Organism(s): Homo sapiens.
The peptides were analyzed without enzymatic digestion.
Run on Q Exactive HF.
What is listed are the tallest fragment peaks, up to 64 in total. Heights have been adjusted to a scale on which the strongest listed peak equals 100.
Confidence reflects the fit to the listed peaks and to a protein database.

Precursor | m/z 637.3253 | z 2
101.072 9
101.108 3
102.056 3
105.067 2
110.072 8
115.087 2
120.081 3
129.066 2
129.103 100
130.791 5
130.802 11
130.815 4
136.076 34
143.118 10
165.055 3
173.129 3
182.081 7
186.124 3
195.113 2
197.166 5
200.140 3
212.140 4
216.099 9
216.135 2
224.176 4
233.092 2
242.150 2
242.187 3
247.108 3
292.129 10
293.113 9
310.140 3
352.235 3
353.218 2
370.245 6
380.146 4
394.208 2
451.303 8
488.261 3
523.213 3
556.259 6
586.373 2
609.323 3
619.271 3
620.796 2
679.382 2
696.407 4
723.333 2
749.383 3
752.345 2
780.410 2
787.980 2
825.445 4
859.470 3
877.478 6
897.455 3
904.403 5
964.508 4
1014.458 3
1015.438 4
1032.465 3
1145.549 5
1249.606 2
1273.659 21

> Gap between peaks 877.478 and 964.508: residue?
The gap comes to 87.030. The residue that fits is serine (S), residue mass 87.032.

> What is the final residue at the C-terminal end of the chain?
Tyrosine, symbol Y.

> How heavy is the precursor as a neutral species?
1272.636 Da, the result of (m/z minus 1.00728) times 2.

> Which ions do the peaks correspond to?
101.072 [imm Q] | 101.108 [a1] | 102.056 [imm E] | 136.076 [imm Y] | 182.081 [y1] | 224.176 [b2-H2O] | 242.187 [b2] | 292.129 [y2-H2O] | 293.113 [y2-NH3] | 310.140 [y2] | 352.235 [b3-H2O] | 353.218 [b3-NH3] | 370.245 [b3] | 380.146 [y3-NH3] | 696.407 [b6-H2O] | 859.470 [b7-H2O] | 877.478 [b7] | 904.403 [y7] | 964.508 [b8] | 1014.458 [y8-H2O] | 1015.438 [y8-NH3] | 1032.465 [y8] | 1145.549 [y9]

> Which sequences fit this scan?
KLQSKEYSQY
Estimated confidence: almost certain, 99%

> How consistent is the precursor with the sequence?
Theory gives m/z 637.3248; the error is then +0.8 ppm.

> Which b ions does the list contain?
b2, b3, b7 and b8.

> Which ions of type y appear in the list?
y1, y2, y7, y8 and y9.